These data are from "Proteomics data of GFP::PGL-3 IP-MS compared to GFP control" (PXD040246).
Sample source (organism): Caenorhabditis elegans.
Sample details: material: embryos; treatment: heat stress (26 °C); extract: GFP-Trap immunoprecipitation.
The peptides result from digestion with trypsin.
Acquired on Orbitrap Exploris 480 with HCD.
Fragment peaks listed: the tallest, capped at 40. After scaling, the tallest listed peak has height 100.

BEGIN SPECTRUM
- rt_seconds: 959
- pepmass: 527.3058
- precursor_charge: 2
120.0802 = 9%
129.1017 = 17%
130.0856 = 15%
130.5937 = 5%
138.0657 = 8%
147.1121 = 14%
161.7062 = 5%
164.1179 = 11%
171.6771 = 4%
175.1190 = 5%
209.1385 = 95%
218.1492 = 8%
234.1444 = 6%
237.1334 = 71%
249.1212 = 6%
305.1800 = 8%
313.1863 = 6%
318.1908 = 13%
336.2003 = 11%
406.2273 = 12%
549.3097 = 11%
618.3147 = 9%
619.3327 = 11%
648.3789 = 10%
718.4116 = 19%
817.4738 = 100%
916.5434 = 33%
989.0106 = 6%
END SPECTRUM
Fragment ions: y8 at 817.47 | a2 at 209.14 | b2 at 237.13 | y9 at 916.54 | y7 at 718.41 | y1-18 at 129.10 | y1-17 at 130.09 | y1 at 147.11 | b3-18 at 318.19 | y4 at 406.23 | b3 at 336.20 | y6 at 619.33 | b5 at 549.31 | b6 at 648.38 | y3 at 305.18 | y2 at 218.15 | internal VVN at 313.19
Best match: HVVVNVTSAK - confident, 99%
PTMs: none | Monoisotopic mass: 1052.5978 Da | Mass error: -0.8 ppm | Explained intensity: 86% | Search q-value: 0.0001 | Protein: CRAL-TRIO domain-containing protein (C11H1.9, Q5WRP2) | Protein positions: 301-310 | Protein's organism: Caenorhabditis elegans | Neutral mass: 1052.597 Da | Residues the ladder does not order: none